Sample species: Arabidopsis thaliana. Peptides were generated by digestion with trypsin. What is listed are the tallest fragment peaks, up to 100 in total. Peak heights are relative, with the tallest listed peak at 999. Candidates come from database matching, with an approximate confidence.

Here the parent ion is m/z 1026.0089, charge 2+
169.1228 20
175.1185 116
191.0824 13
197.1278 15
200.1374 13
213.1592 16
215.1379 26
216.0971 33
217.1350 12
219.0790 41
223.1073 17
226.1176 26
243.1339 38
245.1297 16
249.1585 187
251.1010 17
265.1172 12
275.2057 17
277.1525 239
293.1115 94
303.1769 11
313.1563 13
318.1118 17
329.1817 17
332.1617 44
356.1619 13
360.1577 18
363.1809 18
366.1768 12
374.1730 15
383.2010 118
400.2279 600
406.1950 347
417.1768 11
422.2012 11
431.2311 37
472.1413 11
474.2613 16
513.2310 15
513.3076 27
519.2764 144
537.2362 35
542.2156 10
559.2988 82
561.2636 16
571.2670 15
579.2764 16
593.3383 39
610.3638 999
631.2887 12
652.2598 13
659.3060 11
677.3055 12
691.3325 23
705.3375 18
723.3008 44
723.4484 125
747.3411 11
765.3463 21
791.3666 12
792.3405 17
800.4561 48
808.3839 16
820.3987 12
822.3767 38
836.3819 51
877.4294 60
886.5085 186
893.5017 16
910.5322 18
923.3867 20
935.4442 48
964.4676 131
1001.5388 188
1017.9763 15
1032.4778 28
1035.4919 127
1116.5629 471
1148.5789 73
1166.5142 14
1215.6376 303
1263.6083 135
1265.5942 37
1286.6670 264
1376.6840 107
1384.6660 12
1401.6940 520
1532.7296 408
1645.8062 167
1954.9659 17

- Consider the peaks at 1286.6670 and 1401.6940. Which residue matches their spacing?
  Measured gap 115.0270 versus residue mass 115.0269: a match to aspartate (D).

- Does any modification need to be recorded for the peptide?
  Negative.

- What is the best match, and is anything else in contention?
  1. IYELMDAVDDYIPIPQR: 99%

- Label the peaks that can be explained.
  175.1185 is y1, 303.1769 is y2, 400.2279 is y3, 513.3076 is y4, 610.3638 is y5, 723.4484 is y6, 886.5085 is y7, 1001.5388 is y8, 1116.5629 is y9, 1215.6376 is y10, 1286.6670 is y11, 1401.6940 is y12, 1532.7296 is y13, 1645.8062 is y14, 277.1525 is b2, 406.1950 is b3, 519.2764 is b4, 765.3463 is b6, 836.3819 is b7, 935.4442 is b8, 383.2010 is y3-NH3, 593.3383 is y5-NH3, 1384.6660 is y12-NH3, 747.3411 is b6-H2O, 1032.4778 is b9-H2O, 249.1585 is a2, 808.3839 is a7, 215.1379 is int EL-CO, 217.1350 is int LM-CO, 226.1176 is int PQ, 243.1339 is int EL, 245.1297 is int LM, 265.1172 is int YE-CO, 293.1115 is int YE, 318.1118 is int MDA, 356.1619 is int ELM-H2O, 360.1577 is int LMD, 374.1730 is int ELM, 417.1768 is int MDAV, 537.2362 is int YELM

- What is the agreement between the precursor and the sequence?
  With a calculated m/z of 1026.0113, the error comes to -2.4 ppm.

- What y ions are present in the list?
  y1, y2, y3, y4, y5, y6, y7, y8, y9, y10, y11, y12, y13 and y14.

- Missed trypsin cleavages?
  Missed cleavages: none.

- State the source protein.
  Elongation factor Tu, chloroplastic (TUFA, P17745), residues 266 to 282; it is shared, with other genes numbering 2.